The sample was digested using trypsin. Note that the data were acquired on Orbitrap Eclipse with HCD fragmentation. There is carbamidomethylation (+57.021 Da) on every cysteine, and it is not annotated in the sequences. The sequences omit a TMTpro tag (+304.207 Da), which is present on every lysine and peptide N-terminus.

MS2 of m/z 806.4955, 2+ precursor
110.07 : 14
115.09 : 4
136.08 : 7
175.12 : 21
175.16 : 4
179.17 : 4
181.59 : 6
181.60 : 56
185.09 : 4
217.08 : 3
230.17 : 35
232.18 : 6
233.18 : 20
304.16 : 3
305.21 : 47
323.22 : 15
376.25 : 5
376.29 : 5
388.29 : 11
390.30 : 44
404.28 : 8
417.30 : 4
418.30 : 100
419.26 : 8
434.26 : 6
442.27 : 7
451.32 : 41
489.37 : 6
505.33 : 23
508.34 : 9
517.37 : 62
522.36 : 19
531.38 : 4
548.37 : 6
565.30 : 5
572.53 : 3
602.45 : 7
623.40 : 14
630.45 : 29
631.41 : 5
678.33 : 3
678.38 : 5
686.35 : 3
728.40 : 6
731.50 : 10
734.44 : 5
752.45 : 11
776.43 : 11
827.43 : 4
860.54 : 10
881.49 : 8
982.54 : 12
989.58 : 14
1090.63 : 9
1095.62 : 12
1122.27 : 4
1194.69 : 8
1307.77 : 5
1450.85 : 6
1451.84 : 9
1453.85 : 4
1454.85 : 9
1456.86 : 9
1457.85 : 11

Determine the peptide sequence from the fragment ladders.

Precursor neutral mass is 1610.976 Da (m/z 806.4955, charge state 2+).

Starting from water plus a proton (19.018), the y series reads from the C-terminus:
y1 451.32: +432.30 = K(+304.21)
y2 522.36: +71.04 = A
y3 623.40: +101.04 = T
y4 752.45: +129.05 = E
y5 881.49: +129.04 = E
y6 982.54: +101.05 = T
y7 1095.62: +113.08 = L/I
y8 1194.69: +99.07 = V
Subtract the last y ion from the whole peptide (MH+): 417.29 = L/I with the terminal +304.21

We read the b series from the N-terminus, starting from a proton (1.007):
b1 418.30: +417.29 = L/I with the terminal +304.21
b2 517.37: +99.07 = V
b3 630.45: +113.08 = L/I
b4 731.50: +101.05 = T
b5 860.54: +129.04 = E
b6 989.58: +129.04 = E
b7 1090.63: +101.05 = T
From the end of the b ladder to the whole peptide (MH+, less water): 503.34 = a gap, perhaps A + K(+304.21)

The matching sequence is LVITEETAK, which has a calculated mass of 1610.974 Da. The mass differences alone cannot distinguish L from I.

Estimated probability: 0.99
Labelled peaks:
  305.21 whole tag
  390.30 a1
  418.30 b1
  451.32 y1
  489.37 a2
  505.33 y2-NH3
  517.37 b2
  522.36 y2
  602.45 a3
  623.40 y3
  630.45 b3
  731.50 b4
  734.44 y4-H2O
  752.45 y4
  860.54 b5
  881.49 y5
  982.54 y6
  989.58 b6
  1090.63 b7
  1095.62 y7
  1194.69 y8